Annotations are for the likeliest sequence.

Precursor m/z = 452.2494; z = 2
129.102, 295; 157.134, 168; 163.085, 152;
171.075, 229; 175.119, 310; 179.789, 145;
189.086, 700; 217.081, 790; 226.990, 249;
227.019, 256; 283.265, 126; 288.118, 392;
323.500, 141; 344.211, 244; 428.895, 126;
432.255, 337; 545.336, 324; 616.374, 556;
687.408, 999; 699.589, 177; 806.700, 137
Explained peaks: 432.255 y3 | 545.336 y4 | 616.374 y5 | 687.408 y6 | 344.211 y6(2+) | 217.081 b2 | 288.118 b3 | 129.102 y1-H2O | 189.086 a2
Proposed peptide: TDAAIREK
Confidence in the match: very likely, 95%
Mods: none
Formula: C37H66N12O14
Cleavages seen: 4 of 7
Protein: Coiled-coil domain-containing protein 40 (CCDC40, Q4G0X9)
Position in protein: 628-635
Protein's organism: Homo sapiens
Precursor neutral mass: 902.484 Da

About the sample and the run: Material from Homo sapiens was analysed. Conditions of this sample: treatment: bait: KAT6A-TIF2 fusion. Protein digestion was performed with trypsin. Which instrument and fragmentation? Orbitrap Exploris 480 and HCD.